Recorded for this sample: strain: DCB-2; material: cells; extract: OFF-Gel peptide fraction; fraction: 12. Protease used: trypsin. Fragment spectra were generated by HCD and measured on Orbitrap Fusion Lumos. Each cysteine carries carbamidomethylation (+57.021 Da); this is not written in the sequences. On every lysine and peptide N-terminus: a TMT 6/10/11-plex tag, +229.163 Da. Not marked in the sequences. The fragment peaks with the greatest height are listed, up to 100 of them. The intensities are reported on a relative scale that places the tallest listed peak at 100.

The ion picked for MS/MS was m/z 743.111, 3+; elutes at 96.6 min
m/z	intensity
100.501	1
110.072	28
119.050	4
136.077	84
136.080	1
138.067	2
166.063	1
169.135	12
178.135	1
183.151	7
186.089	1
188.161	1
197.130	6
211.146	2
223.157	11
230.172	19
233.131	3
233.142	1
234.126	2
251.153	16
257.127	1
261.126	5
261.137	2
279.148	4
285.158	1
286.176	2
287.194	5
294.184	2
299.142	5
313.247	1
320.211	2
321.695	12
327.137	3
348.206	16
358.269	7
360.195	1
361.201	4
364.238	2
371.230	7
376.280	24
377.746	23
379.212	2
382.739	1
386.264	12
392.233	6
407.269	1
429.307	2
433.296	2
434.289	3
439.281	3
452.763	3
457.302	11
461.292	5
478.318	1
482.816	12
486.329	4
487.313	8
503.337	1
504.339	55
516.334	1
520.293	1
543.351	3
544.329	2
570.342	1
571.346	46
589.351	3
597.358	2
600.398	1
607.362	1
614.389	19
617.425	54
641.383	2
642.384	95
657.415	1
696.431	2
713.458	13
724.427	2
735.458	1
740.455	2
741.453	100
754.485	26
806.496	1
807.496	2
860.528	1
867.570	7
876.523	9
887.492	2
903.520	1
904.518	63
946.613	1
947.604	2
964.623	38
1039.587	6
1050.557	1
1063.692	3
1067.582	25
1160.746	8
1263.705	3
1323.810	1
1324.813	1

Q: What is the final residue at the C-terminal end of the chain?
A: K, that is, lysine.

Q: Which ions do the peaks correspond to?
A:
- 376.280: y1
- 504.339: y2
- 617.425: y3
- 754.485: y4
- 377.746: y4²⁺
- 867.570: y5
- 434.289: y5²⁺
- 964.623: y6
- 482.816: y6²⁺
- 1063.692: y7
- 1160.746: y8
- 1323.810: y9
- 287.194: b1
- 386.264: b2
- 457.302: b3
- 571.346: b4
- 642.384: b5
- 741.453: b6
- 904.518: b7
- 1067.582: b8
- 1263.705: b10
- 486.329: y2-H2O
- 487.313: y2-NH3
- 600.398: y3-NH3
- 947.604: y6-NH3
- 724.427: b6-NH3
- 887.492: b7-NH3
- 1050.557: b8-NH3
- 358.269: a2
- 429.307: a3
- 543.351: a4
- 614.389: a5
- 713.458: a6
- 876.523: a7
- 1039.587: a8
- 169.135: int PV-CO
- 183.151: int PL-CO
- 186.089: int AN
- 197.130: int PV
- 211.146: int PL
- 223.157: int LH-CO
- 233.131: int YP-CO
- 251.153: int LH
- 257.127: int ANA
- 261.126: int YP
- 285.158: int VAN
- 294.184: int PVP
- 299.142: int YY-CO
- 327.137: int YY
- 348.206: int PLH
- 360.195: int YPV
- 364.238: int LHL
- 379.212: int HLQ
- 407.269: int PVPL
- 461.292: int PLHL
- 544.329: int PVPLH
- 589.351: int PLHLQ
- 657.415: int PVPLHL
- 110.072: Imm-H
- 136.077: Imm-Y
- 230.172: cleaved tag
- 1324.813: y9+i

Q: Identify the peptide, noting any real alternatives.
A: GVANAVYYPVPLHLQK (near certain)

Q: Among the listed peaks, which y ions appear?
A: y1, y2, y3, y4, y5, y6, y7, y8 and y9.